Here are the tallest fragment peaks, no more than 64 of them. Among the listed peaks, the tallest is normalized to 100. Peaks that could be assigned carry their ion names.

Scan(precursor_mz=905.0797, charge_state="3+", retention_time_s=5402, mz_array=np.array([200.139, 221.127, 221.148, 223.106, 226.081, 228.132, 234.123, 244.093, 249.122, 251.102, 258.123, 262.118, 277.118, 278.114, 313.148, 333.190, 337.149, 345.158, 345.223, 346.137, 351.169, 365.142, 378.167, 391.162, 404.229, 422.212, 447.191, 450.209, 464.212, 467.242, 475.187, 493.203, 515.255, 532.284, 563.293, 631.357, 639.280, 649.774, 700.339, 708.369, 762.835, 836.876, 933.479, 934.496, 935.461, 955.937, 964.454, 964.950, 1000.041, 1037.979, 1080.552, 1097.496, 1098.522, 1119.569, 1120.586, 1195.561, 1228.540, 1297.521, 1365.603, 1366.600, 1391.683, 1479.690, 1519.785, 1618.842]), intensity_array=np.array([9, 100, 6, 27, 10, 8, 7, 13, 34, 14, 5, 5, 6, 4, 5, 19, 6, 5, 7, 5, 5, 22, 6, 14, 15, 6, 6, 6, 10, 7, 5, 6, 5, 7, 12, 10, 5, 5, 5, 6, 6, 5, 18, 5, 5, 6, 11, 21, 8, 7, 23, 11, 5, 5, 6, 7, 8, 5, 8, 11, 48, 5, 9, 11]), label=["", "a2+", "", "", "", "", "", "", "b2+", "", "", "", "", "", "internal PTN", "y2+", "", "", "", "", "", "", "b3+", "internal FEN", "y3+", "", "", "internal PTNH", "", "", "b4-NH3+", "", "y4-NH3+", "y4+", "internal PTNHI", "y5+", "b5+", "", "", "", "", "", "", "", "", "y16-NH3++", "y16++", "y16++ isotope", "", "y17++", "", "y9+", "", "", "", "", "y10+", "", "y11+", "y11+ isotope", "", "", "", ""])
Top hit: TFENFFPTNHIHMGYMDVQAWK
Estimated probability: 99%
Calculated mass: 2712.2253 Da
Precursor error: -3.0 ppm
Cleavages seen: 11 of 21
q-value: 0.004
Order not fixed by the main ion series: T1-F2, N4-F5, P7-I11, G14-D17, W21-K22

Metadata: The sample under study is from Nitrospira moscoviensis. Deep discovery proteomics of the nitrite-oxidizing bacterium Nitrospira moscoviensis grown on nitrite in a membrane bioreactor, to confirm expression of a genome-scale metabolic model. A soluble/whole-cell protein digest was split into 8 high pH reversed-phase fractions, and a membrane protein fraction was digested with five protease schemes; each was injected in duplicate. The sample: run type: fraction series; strain: M-1; genome: NZ_CP011801.1; material: cells; medium: NOB mineral salts medium with nitrite; setting: membrane bioreactor, steady state; extract: soluble protein fraction, high pH reversed-phase fractionated; fraction: high pH fraction 8. Digestion enzyme: trypsin. The data come from Q Exactive.